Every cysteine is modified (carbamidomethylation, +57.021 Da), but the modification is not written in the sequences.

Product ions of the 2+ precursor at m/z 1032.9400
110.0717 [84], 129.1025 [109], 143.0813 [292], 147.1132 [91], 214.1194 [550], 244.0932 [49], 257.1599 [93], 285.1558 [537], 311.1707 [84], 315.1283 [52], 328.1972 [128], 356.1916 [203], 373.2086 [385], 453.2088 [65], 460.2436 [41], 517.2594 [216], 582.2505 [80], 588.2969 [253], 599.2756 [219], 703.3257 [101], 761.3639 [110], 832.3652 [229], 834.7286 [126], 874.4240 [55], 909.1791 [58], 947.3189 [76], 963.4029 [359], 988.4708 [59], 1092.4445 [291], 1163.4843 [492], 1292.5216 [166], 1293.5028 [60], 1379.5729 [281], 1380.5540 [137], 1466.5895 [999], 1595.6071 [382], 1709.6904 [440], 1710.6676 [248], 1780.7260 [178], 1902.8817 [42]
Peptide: AAAAANESSEAEMEDAGSPEK [secure]
Molecular formula: C81H129N23O38S; Monoisotopic mass: 2063.8590 Da; Share of listed intensity explained: 86%
Peak labels:
110.0717 [84] n/a, 129.1025 [109] y1-18, 143.0813 [292] b2, 147.1132 [91] y1, 214.1194 [550] b3, 244.0932 [49] int(NE), 257.1599 [93] a4, 285.1558 [537] b4, 311.1707 [84] n/a, 315.1283 [52] int(ANE), 328.1972 [128] a5, 356.1916 [203] b5, 373.2086 [385] y3, 453.2088 [65] b6-17, 460.2436 [41] y4, 517.2594 [216] y5, 582.2505 [80] y11^2, 588.2969 [253] y6, 599.2756 [219] b7, 703.3257 [101] y7, 761.3639 [110] n/a, 832.3652 [229] y8, 834.7286 [126] n/a, 874.4240 [55] n/a, 909.1791 [58] n/a, 947.3189 [76] n/a, 963.4029 [359] y9, 988.4708 [59] n/a, 1092.4445 [291] y10, 1163.4843 [492] y11, 1292.5216 [166] y12, 1293.5028 [60] n/a, 1379.5729 [281] y13, 1380.5540 [137] n/a, 1466.5895 [999] y14, 1595.6071 [382] y15, 1709.6904 [440] y16, 1710.6676 [248] n/a, 1780.7260 [178] y17, 1902.8817 [42] n/a

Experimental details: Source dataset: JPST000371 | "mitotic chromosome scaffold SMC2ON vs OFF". Organism(s): Gallus gallus. Sample details: material: mitotic chromosome scaffold; silac mix: SMC2 on versus SMC2 off. Digestion protease: trypsin. Mass spectrometer used: LTQ Orbitrap Velos.